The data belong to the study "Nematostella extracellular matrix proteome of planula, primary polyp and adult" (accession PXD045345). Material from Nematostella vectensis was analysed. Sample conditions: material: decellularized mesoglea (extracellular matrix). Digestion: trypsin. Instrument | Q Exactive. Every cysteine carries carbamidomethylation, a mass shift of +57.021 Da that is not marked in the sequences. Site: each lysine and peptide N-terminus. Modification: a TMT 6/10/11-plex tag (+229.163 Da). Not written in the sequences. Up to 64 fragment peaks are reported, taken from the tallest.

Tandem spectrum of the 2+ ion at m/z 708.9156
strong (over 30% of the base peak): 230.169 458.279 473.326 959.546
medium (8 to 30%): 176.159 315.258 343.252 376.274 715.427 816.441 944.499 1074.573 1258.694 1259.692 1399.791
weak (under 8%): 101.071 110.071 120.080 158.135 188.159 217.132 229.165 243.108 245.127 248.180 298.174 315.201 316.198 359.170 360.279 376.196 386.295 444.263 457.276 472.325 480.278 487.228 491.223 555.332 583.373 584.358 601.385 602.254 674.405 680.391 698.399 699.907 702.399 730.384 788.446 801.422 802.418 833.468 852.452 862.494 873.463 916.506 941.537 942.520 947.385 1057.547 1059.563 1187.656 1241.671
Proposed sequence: IDPFNQPK
Match probability: 0.99
Could also be: n/a
PTMs: only the fixed ones
Elemental formula: C60[13C]8H107N13[15N]2O17
Calculated mass: 1415.8178 Da
Species: Nematostella vectensis
Ion assignments: [(101.071, "imm Q"), (120.080, "imm F"), (217.132, "internal-PF-CO"), (230.169, "tag ion"), (243.108, "internal-NQ"), (245.127, "internal-PF"), (315.258, "a1"), (343.252, "b1"), (359.170, "internal-PFN"), (376.274, "y1"), (458.279, "b2"), (473.326, "y2"), (480.278, "y6++"), (487.228, "internal-PFNQ"), (555.332, "b3"), (583.373, "y3-H2O"), (584.358, "y3-NH3"), (601.385, "y3"), (674.405, "a4"), (698.399, "y4-NH3"), (699.907, "precursor-H2O++"), (702.399, "b4"), (715.427, "y4"), (788.446, "a5"), (816.441, "b5"), (862.494, "y5"), (916.506, "a6"), (942.520, "y6-NH3"), (944.499, "b6"), (959.546, "y6"), (1057.547, "y7-NH3"), (1074.573, "y7")]